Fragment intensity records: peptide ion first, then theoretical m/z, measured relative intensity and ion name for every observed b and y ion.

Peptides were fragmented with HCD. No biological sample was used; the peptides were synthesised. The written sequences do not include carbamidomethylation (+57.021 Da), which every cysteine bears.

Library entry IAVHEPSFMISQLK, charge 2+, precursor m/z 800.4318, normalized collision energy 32
[147.113,8] = y1
[185.128,18] = b2
[260.197,11] = y2
[388.255,4] = y3
[421.256,25] = b4
[475.287,21] = y4
[550.298,44] = b5
[588.372,6] = y5
[658.837,23] = y11^2
[719.412,3] = y6
[743.890,5] = y13^2
[866.480,3] = y7
[881.452,5] = b8
[953.512,6] = y8
[1012.492,16] = b9
[1050.565,100] = y9
[1125.576,5] = b10
[1179.608,25] = y10
[1316.667,12] = y11

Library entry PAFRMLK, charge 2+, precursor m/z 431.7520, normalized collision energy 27
[147.113,35] = y1
[169.097,30] = b2
[236.637,2] = b4^2
[260.197,6] = y2
[302.157,12] = b5^2
[316.166,2] = b3
[347.707,2] = y5^2
[358.699,16] = b6^2
[383.226,8] = y6^2
[391.237,3] = y3
[472.267,7] = b4
[547.338,7] = y4
[603.307,15] = b5
[694.407,79] = y5
[716.391,51] = b6
[765.444,100] = y6

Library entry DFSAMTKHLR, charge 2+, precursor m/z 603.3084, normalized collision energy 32
[175.119,39] = y1
[263.103,49] = b2
[288.203,17] = y2
[327.706,5] = y5^2
[350.135,24] = b3
[391.181,14] = b7^2
[393.226,25] = y6^2
[421.172,9] = b4
[425.262,45] = y3
[428.745,38] = y7^2
[472.261,84] = y8^2
[545.795,52] = y9^2
[553.357,34] = y4
[654.405,85] = y5
[785.445,78] = y6
[856.482,56] = y7
[943.514,100] = y8
[1031.498,5] = b9